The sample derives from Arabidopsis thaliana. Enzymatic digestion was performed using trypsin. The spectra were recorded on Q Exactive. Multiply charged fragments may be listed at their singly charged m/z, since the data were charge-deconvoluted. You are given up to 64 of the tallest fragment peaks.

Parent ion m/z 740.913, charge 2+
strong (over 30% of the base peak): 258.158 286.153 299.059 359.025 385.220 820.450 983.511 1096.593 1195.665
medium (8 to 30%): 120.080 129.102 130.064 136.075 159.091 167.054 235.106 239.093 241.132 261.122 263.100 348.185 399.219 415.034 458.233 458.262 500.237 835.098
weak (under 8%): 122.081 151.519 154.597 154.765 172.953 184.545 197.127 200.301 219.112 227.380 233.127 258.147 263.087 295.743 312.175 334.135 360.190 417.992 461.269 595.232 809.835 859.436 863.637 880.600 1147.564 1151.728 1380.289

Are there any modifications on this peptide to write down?
No reportable modification.

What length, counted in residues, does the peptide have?
12 residues.

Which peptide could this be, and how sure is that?
WVVIYPVYINSK (prob. 99%)

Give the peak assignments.
y1-H2O = 129.102 | immonium Y = 136.075 | immonium W = 159.091 | internal-PV = 197.127 | internal-YP-CO = 233.127 | a2 = 258.158 | internal-YP = 261.122 | b2 = 286.153 | y3 = 348.185 | internal-YPV = 360.190 | b3 = 385.220 | y4 = 461.269 | y7 = 820.450 | y8 = 983.511 | y9 = 1096.593 | y10 = 1195.665

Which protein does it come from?
Signal recognition particle 19 kDa protein (SRP19, Q943Z6), residues 11 to 22; the same sequence is also encoded elsewhere (other genes: 1).

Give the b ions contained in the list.
b2 and b3.

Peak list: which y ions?
y3, y4, y7, y8, y9 and y10.